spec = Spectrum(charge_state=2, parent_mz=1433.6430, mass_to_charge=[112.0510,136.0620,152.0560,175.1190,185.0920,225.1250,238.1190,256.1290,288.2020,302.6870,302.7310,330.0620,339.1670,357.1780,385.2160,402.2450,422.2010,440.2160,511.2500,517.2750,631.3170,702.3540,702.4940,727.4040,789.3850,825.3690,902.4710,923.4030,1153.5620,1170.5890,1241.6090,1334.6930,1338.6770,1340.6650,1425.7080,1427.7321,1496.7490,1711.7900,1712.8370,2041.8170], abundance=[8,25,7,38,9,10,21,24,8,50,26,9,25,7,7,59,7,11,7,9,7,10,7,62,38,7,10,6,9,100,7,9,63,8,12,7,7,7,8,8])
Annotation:
- 175.1190: y1 +R
- 288.2020: y2 +I
- 402.2450: y3 +N
- 517.2750: y4 +D
- 631.3170: y5 +N
- 702.3540: y6 +A
- 789.3850: y7 +S
- 902.4710: y8 +L
- 1170.5890: y11 +PGN
- 1338.6770: y13 +PA
- 1425.7080: y14 +S
- 1496.7490: y15 +A
- 185.0920: b2 +PS
- 256.1290: b3 +A
- 357.1780: b4 +T
- 385.2160: y3-17
- 1153.5620: y11-17
- 238.1190: b3-18
- 339.1670: b4-18
- 440.2160: b5-18
- 511.2500: b6-18
Best hit: PSATTASTNGANGAS[Phospho]ASPAPGNLSANDNIR with an M+2 precursor
Chance of being right: 40%
Alternative assignments: PSATTAS[Phospho]TNGANGASASPAPGNLSANDNIR with an M+2 precursor (30%); PSATTAST[Phospho]NGANGASASPAPGNLSANDNIR with an M+2 precursor (20%)

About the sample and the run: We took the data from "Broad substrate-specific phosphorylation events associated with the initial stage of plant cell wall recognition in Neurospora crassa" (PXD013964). The material is from Neurospora crassa. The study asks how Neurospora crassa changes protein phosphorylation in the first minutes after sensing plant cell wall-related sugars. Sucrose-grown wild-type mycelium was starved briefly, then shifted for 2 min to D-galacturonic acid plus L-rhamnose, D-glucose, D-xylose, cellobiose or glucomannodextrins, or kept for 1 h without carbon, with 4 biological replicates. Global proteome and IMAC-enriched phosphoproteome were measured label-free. Digestion protease: trypsin. MS instrument: Q Exactive.